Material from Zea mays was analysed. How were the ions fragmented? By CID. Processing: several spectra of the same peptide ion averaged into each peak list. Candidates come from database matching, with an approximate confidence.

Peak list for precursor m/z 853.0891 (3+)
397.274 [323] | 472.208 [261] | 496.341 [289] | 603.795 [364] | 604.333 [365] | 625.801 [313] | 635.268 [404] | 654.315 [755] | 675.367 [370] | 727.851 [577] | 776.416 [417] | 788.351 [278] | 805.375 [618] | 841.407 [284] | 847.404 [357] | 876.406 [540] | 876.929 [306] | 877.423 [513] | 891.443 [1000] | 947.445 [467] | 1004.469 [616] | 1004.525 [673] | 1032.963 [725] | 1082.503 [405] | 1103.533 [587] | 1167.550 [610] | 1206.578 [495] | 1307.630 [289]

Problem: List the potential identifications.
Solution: ANASQYGLAAGVFTN[Deamidated]SLDTANTLTR - 0.99

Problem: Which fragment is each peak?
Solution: 472.208 b5, 603.795 y11^2+, 604.333 y5, 635.268 b6, 654.315 y12^2+, 675.367 y6, 727.851 y13^2+, 776.416 y7, 788.351 b8-NH3, 805.375 b8, 841.407 y16^2+, 847.404 precursor-NH3^3+, 876.406 b9, 876.929 y17^2+, 877.423 y17^2+ 13C, 891.443 y8, 947.445 b10, 1004.469 b11, 1004.525 y9, 1103.533 b12, 1206.578 y11, 1307.630 y12

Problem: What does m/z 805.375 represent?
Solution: The m/z 805.375 peak is b8, meaning the first 8 residues (ANASQYGL), charge 1+.

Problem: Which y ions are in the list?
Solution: y5, y6, y7, y8, y9, y11, y12, y13, y16 and y17.